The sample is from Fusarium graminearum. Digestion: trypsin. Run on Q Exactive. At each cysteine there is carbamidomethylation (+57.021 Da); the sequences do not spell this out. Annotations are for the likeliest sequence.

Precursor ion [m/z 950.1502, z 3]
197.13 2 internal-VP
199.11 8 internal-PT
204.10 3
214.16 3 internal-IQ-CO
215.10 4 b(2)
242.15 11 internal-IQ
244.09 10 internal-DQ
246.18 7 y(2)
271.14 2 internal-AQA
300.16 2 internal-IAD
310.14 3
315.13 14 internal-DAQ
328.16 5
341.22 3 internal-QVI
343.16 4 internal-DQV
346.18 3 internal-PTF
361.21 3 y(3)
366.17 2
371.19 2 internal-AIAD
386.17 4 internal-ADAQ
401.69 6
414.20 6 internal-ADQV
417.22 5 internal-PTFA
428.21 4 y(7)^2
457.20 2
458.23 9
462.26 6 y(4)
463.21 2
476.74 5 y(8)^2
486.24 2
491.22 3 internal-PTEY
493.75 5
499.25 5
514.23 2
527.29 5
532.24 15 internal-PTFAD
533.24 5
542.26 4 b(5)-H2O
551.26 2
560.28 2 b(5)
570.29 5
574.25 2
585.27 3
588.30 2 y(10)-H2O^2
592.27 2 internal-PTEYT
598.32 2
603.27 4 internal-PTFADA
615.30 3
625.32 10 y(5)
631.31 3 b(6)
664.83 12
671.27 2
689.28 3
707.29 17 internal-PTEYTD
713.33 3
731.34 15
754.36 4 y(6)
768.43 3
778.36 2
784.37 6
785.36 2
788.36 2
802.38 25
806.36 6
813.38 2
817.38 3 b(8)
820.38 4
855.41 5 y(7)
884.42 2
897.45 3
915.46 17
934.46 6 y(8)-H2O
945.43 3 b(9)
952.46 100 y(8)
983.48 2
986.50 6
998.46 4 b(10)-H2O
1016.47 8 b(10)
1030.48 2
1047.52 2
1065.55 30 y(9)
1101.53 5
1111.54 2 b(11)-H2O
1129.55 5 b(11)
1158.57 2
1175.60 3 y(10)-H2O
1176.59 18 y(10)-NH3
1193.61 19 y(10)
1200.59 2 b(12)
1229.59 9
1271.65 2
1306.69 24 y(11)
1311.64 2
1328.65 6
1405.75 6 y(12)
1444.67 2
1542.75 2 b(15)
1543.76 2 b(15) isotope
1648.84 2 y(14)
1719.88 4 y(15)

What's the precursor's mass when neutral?
Computed: 2847.429 Da. Method: (m/z − 1.00728) × 3.

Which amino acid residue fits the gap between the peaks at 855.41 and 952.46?
Observed difference: 97.05. Matching residue: proline (P). Residue mass: 97.05.

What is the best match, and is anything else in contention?
DVPTFADAQAIADQVIQLPTEYTDVK (98%)

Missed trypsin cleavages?
No.

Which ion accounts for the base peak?
The m/z 952.46 peak is y(8), meaning the last 8 residues (PTEYTDVK), charge 1+.

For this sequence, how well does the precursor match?
The error is +3.8 ppm relative to the theoretical m/z of 950.1465.